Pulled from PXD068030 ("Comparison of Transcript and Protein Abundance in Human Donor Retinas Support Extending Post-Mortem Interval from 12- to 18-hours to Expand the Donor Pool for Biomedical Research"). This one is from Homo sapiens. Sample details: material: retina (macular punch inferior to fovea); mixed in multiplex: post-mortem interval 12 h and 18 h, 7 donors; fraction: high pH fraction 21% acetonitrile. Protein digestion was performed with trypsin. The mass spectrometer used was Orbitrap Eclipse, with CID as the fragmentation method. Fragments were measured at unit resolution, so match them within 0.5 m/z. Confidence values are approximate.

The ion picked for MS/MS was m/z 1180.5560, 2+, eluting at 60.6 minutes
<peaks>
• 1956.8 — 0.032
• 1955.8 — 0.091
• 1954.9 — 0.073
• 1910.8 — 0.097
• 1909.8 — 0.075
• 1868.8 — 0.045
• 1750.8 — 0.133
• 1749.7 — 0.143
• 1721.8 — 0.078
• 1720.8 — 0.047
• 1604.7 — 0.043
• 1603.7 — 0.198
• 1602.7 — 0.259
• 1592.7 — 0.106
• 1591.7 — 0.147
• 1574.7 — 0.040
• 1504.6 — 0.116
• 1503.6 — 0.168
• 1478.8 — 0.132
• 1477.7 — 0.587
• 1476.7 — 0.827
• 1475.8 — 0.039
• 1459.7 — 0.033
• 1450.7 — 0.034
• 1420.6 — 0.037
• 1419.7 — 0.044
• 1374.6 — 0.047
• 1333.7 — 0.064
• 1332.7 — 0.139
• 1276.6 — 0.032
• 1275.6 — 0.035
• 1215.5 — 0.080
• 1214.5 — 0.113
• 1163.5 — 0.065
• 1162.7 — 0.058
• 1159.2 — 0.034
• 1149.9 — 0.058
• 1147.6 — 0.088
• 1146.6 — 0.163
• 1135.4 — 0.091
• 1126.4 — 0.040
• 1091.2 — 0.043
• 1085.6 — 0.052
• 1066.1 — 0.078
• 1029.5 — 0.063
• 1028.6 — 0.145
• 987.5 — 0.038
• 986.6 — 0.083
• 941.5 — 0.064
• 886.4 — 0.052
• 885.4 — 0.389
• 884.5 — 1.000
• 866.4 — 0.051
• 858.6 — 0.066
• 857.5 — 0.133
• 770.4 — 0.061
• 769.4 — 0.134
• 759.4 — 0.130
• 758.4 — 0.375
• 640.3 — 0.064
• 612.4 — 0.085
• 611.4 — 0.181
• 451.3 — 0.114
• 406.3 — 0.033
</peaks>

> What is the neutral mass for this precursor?
2359.097 Da [(m/z − 1.00728) × 2].

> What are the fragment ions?
451.3 y1 | 611.4 y2 | 758.4 y3 | 857.5 y4 | 986.6 y5 | 1146.6 y6 | 1275.6 y7 | 1332.7 y8 | 1419.7 y9 | 1476.7 y10 | 1591.7 y11 | 1720.8 y12 | 1954.9 y14 | 406.3 b1 | 640.3 b3 | 769.4 b4 | 884.5 b5 | 941.5 b6 | 1028.6 b7 | 1085.6 b8 | 1214.5 b9 | 1374.6 b10 | 1503.6 b11 | 1602.7 b12 | 1749.7 b13 | 1909.8 b14 | 1459.7 y10-17 | 866.4 b5-18 | 1721.8 a13 | 759.4 y3+i | 770.4 b4+i | 858.6 y4+i | 885.4 b5+i | 987.5 y5+i | 1029.5 b7+i | 1147.6 y6+i | 1215.5 b9+i | 1276.6 y7+i | 1333.7 y8+i | 1420.6 y9+i | 1477.7 y10+i | 1504.6 b11+i | 1592.7 y11+i | 1603.7 b12+i | 1750.8 b13+i | 1910.8 b14+i | 1955.8 y14+i

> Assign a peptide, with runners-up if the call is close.
[+304.2071]-TSFEDGSGEC[+57.0215]EVFC[+57.0215]K[+304.2071] (firm)

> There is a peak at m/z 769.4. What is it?
The ion observed at m/z 769.4 is b4. It represents the first 4 residues (TSFE), charge 1+.

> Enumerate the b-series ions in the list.
b1, b3, b4, b5, b6, b7, b8, b9, b10, b11, b12, b13 and b14.

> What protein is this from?
Heat shock 70 kDa protein 4L (HSPA4L, O95757), residues 408 to 422.